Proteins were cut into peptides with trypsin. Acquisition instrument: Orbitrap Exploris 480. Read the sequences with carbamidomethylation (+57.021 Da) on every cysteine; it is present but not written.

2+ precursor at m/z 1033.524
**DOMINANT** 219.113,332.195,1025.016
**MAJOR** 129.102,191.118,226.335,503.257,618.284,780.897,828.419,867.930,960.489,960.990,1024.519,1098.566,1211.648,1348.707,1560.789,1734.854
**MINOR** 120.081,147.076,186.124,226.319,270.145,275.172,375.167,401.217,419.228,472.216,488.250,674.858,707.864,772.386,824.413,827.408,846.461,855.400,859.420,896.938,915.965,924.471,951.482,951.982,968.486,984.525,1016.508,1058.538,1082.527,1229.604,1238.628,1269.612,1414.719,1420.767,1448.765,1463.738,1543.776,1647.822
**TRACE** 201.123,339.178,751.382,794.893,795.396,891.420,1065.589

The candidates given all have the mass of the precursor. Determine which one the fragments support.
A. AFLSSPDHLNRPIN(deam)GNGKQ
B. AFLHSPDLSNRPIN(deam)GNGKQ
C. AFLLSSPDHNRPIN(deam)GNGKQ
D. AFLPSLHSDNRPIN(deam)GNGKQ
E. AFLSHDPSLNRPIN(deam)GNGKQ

A (AFLSSPDHLNRPIN(deam)GNGKQ).

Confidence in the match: probable
Competing matches: AFLSSPDHLNRPINGN(deam)GKQ (outside chance)
Explained peaks (first sequence):
147.076 → y1+
275.172 → y2+
503.257 → y5+
618.284 → y6+
828.419 → y8+
984.525 → y9+
1098.566 → y10+
1211.648 → y11+
1348.707 → y12+
674.858 → y12++
1463.738 → y13+
1560.789 → y14+
780.897 → y14++
1647.822 → y15+
824.413 → y15++
924.471 → y17++
219.113 → b2+
332.195 → b3+
419.228 → b4+
855.400 → b8+
968.486 → b9+
1082.527 → b10+
1238.628 → b11+
1448.765 → b13+
1734.854 → b16+
867.930 → b16++
960.489 → b18++
772.386 → y14-NH3++
915.965 → y17-NH3++
401.217 → b4-H2O+
488.250 → b5-H2O+
859.420 → b16-NH3++
951.482 → b18-H2O++
951.982 → b18-NH3++
191.118 → a2+
827.408 → a8+
1420.767 → a13+
1024.519 → precursor-H2O++
1025.016 → precursor-NH3++
186.124 → internal-GK
201.123 → internal-LS
120.081 → imm(F)
960.990 → b18++ isotope